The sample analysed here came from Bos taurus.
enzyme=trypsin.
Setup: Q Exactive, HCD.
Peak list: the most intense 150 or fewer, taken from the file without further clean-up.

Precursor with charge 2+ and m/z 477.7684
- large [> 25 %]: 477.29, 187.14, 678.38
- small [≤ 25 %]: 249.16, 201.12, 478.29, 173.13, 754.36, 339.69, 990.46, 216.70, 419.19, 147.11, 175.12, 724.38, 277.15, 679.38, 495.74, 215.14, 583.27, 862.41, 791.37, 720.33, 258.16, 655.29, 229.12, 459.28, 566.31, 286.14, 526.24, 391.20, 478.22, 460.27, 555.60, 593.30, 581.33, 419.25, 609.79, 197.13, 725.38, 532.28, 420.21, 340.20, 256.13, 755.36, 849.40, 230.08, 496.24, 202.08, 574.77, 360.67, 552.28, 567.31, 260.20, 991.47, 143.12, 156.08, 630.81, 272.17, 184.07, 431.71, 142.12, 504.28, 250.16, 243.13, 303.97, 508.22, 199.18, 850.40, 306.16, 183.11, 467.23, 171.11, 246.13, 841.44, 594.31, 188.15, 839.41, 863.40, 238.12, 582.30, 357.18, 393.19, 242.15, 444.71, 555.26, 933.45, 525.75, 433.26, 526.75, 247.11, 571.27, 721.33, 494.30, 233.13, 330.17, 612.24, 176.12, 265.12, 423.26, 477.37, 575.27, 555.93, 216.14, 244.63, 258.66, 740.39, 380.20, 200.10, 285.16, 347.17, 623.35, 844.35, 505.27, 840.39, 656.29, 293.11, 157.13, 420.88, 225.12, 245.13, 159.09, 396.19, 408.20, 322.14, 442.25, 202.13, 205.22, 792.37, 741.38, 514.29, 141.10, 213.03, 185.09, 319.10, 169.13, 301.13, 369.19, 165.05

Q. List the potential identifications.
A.
  IYPSAYIK - 99%

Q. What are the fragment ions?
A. 147.11: y1, 238.12: internal PSA-H2O, 249.16: a2, 250.16: a2 13C, 256.13: internal PSA, 260.20: y2, 277.15: b2, 322.14: internal SAY, 339.69: y6²⁺, 340.20: y6²⁺ 13C, 419.19: internal YPSA, 423.26: y3, 494.30: y4, 504.28: a5, 532.28: b5, 581.33: y5, 678.38: y6, 679.38: y6 13C, 841.44: y7
Likely also present: TIDLGAAAHYTGDK, charge 3, m/z 478.24; its peaks: 215.14: b2, 330.17: b3, 420.21: y4, 583.27: y5, 720.33: y6, 791.37: y7, 862.41: y8, 933.45: y9, 990.46: y10